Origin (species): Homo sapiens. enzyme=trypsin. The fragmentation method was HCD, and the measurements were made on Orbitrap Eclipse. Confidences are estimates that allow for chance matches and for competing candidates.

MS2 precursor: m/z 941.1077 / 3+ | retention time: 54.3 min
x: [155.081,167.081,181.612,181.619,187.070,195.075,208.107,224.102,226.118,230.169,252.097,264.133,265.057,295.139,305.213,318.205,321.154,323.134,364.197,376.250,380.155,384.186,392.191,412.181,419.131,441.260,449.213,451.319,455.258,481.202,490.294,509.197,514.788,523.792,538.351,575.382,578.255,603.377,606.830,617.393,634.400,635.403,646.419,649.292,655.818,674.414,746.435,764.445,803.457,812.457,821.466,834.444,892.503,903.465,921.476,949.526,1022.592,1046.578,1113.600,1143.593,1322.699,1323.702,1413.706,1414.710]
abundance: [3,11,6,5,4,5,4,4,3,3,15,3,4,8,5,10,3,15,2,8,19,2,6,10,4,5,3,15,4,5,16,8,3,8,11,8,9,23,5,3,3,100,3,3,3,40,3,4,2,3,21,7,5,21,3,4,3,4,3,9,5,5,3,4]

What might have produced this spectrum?
(tmtpro)-ANLAC(cam)S(ph)PLGGGEPS(ph)PGAGEPSK(tmtpro)
Chance of being right: 99%

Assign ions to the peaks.
PG internal at 155.081 | GE internal at 187.070 | PGA internal at 226.118 | S(ph)P internal at 265.057 | whole tag at 305.213 | y3(2+) at 318.205 | b1 at 376.250 | PGAGE internal at 412.181 | PS(ph)PG internal at 419.131 | y1 at 451.319 | b2 at 490.294 | y8-H2O(2+) at 514.788 | y8(2+) at 523.792 | y2 at 538.351 | a3 at 575.382 | b3 at 603.377 | y10-H3PO4(2+) at 606.830 | y3-H2O at 617.393 | y3 at 635.403 | a4 at 646.419 | y10(2+) at 655.818 | b4 at 674.414 | y4-H2O at 746.435 | y4 at 764.445 | y5-H2O at 803.457 | y5 at 821.466 | b5 at 834.444 | y6 at 892.503 | b6-H3PO4 at 903.465 | y7 at 949.526 | y8 at 1046.578 | b8-H3PO4 at 1113.600 | b12-H3PO4 at 1413.706 | b12-H3PO4 isotope at 1414.710